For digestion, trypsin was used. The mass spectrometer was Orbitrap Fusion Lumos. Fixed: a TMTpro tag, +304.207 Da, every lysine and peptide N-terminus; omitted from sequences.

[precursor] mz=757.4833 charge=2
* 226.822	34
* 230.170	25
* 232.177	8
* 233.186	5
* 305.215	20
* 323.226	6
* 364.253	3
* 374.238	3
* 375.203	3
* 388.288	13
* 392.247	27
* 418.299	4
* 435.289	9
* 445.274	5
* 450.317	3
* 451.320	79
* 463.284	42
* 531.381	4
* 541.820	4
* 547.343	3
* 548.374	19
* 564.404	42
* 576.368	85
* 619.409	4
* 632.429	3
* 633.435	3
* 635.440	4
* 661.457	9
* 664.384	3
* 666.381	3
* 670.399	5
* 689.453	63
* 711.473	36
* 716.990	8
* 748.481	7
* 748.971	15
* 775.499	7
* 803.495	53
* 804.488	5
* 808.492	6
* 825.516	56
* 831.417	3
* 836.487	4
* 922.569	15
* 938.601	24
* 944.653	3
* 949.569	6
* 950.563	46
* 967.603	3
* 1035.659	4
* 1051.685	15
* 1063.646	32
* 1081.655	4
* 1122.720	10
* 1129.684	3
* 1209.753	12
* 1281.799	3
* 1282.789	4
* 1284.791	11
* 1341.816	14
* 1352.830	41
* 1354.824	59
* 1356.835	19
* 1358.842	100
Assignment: SALINFLK
Chance of being right: 0.99
Modifications: only the fixed ones
Molecular formula: C59[13C]14H122N12[15N]4O17
Precursor error: -0.3 ppm
Bond coverage: 7 of 7
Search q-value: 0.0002
Order not fixed by the main ion series: none
Interpreted peaks:
451.320 y1
564.404 y2
711.473 y3
825.516 y4
938.601 y5
1051.685 y6
1122.720 y7
392.247 b1
463.284 b2
576.368 b3
689.453 b4
803.495 b5
950.563 b6
1063.646 b7
808.492 y4-17
445.274 b2-18
364.253 a1
435.289 a2
548.374 a3
661.457 a4
775.499 a5
922.569 a6
1035.659 a7
748.481 precursor-18^2
748.971 precursor-17^2
375.203 internal INF
305.215 tag ion